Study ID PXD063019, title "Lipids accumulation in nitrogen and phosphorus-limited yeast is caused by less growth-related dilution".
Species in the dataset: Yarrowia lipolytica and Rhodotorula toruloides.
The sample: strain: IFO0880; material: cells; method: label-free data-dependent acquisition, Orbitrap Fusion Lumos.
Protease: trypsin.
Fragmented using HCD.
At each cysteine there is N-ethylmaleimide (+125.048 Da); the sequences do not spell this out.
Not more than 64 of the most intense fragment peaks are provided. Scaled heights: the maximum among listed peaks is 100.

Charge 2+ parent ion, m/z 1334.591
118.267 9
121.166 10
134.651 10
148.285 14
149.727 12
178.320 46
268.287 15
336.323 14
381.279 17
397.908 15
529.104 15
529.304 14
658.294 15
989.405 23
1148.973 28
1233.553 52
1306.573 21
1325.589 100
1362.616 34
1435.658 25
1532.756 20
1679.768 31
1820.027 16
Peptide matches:
1) EIESHFMDFGLEPEFTTHNTMR | 0.60
2) something else | 0.40
Marked peaks:
- 989.405: b8
- 1233.553: y10
- 1306.573: b11
- 1325.589: precursor-H2O++
- 1362.616: y11
- 1679.768: y14